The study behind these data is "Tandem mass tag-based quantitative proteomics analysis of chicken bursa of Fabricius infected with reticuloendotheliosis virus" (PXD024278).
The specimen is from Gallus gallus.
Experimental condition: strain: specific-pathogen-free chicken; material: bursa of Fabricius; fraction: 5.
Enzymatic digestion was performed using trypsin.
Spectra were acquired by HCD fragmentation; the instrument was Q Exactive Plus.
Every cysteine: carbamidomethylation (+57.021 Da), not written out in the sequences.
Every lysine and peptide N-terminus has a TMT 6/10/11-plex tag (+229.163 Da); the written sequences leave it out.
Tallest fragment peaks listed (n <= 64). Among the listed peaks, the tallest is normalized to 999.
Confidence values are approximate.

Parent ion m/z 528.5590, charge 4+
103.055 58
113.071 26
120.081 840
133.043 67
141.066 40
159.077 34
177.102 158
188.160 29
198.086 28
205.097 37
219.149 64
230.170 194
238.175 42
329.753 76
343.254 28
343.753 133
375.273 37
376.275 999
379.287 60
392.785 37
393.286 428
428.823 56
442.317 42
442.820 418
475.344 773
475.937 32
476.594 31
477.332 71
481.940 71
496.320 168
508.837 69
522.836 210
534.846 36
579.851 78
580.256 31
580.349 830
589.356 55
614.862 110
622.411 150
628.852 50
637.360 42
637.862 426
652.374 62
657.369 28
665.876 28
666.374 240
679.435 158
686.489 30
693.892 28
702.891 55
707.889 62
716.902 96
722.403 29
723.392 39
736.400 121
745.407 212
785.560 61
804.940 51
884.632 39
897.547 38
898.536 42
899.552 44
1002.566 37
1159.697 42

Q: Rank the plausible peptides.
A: KVVVCDN(+0.98)GTGFVK
Estimated confidence: firm, 98%

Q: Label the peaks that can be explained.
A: y1 376.28, y2 475.34, y2 2+ 238.18, y3 622.41, y4 679.44, b2 686.49, b2 2+ 343.75, b3 785.56, b3 2+ 393.29, b4 884.63, b4 2+ 442.82, b5 2+ 522.84, b6 1159.70, b6 2+ 580.35, b7 2+ 637.86, b8 2+ 666.37, b9 2+ 716.90, b10 2+ 745.41, b7-H2O 2+ 628.85, b8-H2O 2+ 657.37, b9-H2O 2+ 707.89, b10-H2O 2+ 736.40, internal-GT-H2O 141.07, internal-GT 159.08, internal-GF-CO 177.10, internal-GF 205.10, immonium F 120.08, immonium C(cam) 133.04, whole tag 230.17